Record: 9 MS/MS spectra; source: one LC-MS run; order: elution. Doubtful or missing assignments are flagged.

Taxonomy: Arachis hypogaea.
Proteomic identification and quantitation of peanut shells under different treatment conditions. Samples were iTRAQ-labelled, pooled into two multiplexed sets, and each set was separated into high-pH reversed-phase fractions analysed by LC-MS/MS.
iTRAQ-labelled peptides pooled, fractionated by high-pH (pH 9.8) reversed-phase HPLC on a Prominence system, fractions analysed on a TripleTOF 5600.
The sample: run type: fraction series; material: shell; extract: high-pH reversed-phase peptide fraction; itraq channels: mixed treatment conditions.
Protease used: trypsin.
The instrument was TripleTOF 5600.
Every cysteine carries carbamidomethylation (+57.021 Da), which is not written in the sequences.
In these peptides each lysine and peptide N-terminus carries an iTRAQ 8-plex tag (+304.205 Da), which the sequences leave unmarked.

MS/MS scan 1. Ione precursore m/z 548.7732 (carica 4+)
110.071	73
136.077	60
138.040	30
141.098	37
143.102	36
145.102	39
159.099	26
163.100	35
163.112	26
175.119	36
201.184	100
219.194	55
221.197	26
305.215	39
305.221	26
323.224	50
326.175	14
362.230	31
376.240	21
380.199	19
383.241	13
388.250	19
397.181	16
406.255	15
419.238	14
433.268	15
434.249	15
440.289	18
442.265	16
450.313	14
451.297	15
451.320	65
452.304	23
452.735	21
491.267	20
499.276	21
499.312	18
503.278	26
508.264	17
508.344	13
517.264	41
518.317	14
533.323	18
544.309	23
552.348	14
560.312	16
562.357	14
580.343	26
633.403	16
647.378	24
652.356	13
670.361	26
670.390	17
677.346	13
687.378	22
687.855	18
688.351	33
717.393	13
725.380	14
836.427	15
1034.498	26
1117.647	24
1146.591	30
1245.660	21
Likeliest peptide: AQREDEIVEMQGEVVR
Probability correct: 0.30
Also possible: anything else, probability 0.70
Observed mass: 2191.064 Da
Interpreted peaks: 175.119 y(1) | 376.240 b(1) | 452.735 b(5)++ | 508.264 b(6)-H2O++ | 517.264 b(6)++ | 670.361 y(6)-NH3 | 687.378 y(6) | 687.855 b(9)++ | 1146.591 b(7) | 1245.660 b(8)

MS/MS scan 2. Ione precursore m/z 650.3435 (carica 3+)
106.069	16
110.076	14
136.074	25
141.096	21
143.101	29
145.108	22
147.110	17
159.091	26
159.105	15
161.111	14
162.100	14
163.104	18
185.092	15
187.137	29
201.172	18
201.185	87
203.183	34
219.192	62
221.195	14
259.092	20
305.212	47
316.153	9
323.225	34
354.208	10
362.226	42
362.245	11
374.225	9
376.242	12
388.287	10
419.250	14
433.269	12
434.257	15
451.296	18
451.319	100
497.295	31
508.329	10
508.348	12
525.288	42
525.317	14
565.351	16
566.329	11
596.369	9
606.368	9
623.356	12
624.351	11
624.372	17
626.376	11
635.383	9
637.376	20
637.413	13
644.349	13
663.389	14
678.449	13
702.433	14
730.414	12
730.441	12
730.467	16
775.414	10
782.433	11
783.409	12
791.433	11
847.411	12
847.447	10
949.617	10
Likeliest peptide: no peptide assigned
Observed mass: 1948.009 Da

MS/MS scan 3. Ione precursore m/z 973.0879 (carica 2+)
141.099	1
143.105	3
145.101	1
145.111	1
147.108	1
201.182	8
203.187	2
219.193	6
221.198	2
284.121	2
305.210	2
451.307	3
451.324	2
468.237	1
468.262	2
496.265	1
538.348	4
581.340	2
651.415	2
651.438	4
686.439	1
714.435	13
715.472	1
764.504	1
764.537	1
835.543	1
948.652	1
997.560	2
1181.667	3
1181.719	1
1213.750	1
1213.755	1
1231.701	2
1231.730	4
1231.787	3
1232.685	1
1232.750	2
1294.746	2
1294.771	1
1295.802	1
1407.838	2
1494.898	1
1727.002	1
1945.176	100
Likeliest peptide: EWKELISK
Probability correct: 0.55
Also possible: anything else, probability 0.45
Observed mass: 1944.161 Da
Interpreted peaks: 451.324 y(1) | 538.348 y(2) | 651.438 y(3) | 764.504 y(4) | 1181.667 b(4) | 1294.771 b(5) | 1407.838 b(6) | 1494.898 b(7)

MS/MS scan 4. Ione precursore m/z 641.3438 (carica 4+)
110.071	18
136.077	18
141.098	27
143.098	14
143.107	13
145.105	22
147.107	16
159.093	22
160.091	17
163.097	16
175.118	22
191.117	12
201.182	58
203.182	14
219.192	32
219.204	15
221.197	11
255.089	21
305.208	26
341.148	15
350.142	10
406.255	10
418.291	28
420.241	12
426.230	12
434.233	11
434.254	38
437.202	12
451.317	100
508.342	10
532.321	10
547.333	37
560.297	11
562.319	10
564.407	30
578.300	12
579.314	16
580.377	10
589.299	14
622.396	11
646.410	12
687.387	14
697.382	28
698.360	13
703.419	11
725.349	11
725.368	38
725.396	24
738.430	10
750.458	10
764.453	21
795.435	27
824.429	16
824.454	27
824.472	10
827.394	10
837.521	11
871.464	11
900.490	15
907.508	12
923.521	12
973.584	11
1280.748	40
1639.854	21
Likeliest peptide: ESGFVVPQDIPDHSWLK
Probability correct: 0.95
Also possible: none found
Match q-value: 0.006
Observed mass: 2561.346 Da
Stretches of unproven order: S2-G3, P7-H13, S14-W15
Interpreted peaks: 110.071 Imm-H | 159.093 Imm-W | 350.142 internal PDH | 406.255 a(1) | 434.254 b(1) | 451.317 y(1) | 560.297 b(3)-H2O | 564.407 y(2) | 578.300 b(3) | 697.382 a(4) | 725.368 b(4) | 824.454 b(5) | 837.521 y(4) | 923.521 b(6) | 1639.854 y(11)

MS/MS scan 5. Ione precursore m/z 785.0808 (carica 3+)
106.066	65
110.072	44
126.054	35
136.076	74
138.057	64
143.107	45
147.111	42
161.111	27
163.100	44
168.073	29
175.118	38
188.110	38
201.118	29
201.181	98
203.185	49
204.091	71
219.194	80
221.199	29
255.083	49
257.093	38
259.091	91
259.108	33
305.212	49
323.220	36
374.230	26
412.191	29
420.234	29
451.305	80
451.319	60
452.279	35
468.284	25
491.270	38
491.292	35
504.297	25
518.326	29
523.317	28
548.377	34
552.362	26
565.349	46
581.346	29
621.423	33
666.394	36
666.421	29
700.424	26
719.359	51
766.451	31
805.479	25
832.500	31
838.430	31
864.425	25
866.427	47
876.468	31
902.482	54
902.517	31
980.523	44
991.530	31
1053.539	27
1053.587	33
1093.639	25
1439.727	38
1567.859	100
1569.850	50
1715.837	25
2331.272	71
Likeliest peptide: DACRHWYLAVVAFRER
Probability correct: 0.40
Also possible: anything else, probability 0.60
Observed mass: 2352.221 Da
Interpreted peaks: 110.072 Imm-H | 136.076 Imm-Y | 175.118 y(1) | 305.212 whole tag | 420.234 b(1) | 491.270 b(2) | 838.430 b(11)++

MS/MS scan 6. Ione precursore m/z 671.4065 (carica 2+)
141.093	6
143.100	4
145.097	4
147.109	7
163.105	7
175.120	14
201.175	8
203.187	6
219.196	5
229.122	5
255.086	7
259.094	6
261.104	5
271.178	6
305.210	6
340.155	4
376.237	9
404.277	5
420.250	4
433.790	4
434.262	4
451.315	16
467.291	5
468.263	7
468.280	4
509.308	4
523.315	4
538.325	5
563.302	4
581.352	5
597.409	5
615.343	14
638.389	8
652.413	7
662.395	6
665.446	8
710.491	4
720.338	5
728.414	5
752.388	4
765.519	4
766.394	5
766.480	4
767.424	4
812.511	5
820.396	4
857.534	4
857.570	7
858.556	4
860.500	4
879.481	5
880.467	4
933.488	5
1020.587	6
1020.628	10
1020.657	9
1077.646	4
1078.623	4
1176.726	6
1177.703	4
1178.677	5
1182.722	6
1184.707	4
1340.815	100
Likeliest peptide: unassigned
Observed mass: 1340.798 Da

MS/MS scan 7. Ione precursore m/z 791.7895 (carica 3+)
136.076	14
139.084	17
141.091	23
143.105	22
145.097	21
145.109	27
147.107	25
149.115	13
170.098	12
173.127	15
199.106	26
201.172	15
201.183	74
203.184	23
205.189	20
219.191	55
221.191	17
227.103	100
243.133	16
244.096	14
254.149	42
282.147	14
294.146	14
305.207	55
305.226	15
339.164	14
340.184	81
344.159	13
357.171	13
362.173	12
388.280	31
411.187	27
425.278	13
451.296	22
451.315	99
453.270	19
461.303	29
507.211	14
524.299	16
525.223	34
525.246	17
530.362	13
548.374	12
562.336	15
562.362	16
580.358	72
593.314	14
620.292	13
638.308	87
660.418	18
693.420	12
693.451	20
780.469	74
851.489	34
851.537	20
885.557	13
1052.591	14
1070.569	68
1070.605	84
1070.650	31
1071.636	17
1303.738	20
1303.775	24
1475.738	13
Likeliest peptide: no confident match
Observed mass: 2372.347 Da

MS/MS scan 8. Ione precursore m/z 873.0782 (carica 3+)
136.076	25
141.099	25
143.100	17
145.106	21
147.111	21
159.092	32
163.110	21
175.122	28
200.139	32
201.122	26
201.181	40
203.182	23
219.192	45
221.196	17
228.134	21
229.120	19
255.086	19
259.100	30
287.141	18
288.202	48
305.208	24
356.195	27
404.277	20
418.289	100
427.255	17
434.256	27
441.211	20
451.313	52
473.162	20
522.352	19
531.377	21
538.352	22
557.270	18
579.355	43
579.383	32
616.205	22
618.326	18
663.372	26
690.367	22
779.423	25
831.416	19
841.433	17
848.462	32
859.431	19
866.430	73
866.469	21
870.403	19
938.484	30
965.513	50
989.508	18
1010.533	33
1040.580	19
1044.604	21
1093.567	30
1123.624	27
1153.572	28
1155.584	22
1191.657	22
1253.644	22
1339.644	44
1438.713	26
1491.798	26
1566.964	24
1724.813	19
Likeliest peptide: none found
Observed mass: 2616.213 Da

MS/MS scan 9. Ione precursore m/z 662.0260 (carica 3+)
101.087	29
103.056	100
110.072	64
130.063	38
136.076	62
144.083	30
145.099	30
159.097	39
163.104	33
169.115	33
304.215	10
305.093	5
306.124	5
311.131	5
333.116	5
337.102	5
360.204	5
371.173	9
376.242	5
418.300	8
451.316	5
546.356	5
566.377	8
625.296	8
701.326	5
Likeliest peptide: no peptide assigned
Observed mass: 1983.056 Da